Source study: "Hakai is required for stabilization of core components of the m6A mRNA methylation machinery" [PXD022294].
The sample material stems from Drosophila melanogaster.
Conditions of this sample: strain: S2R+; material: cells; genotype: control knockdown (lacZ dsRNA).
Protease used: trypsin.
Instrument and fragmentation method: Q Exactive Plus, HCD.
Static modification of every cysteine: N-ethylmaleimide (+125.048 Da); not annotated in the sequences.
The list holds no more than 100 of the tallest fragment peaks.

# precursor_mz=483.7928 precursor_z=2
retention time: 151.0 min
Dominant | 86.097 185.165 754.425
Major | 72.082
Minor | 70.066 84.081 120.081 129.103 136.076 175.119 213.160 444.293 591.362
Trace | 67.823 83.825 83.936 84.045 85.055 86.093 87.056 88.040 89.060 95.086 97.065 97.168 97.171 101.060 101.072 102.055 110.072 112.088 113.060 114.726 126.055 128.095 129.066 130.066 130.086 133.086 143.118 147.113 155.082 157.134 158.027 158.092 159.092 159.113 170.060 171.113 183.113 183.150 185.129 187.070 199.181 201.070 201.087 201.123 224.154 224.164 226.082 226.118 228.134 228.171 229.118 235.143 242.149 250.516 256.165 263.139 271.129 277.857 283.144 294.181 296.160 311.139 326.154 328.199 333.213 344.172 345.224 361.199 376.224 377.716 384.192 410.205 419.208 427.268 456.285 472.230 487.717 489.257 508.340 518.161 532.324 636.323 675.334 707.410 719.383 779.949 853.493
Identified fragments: {"Imm-V": 72.082, "Imm-L/I": 86.097, "Imm-R-NH3": 112.088, "Imm-F": 120.081, "Imm-Y": 136.076, "GL-CO internal": 143.118, "y1-NH3": 158.092, "GL internal": 171.113, "y1": 175.119, "a2": 185.165, "b2": 213.160, "VY-CO internal": 235.143, "VY internal": 263.139, "YF-CO internal": 283.144, "YF internal": 311.139, "y3-NH3": 328.199, "y3": 345.224, "b3": 376.224, "y6^2": 377.716, "VYF internal": 410.205, "y4-NH3": 427.268, "y4": 444.293, "y5": 591.362, "y6": 754.425, "y7": 853.493}
Peptide: LVYFVGLR
Conf.: 99%
Calculated monoisotopic mass: 965.5698 Da; Bonds covered: 6 of 7; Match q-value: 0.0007; Neutral mass: 965.571 Da; Order not shown by the fragments: G6-L7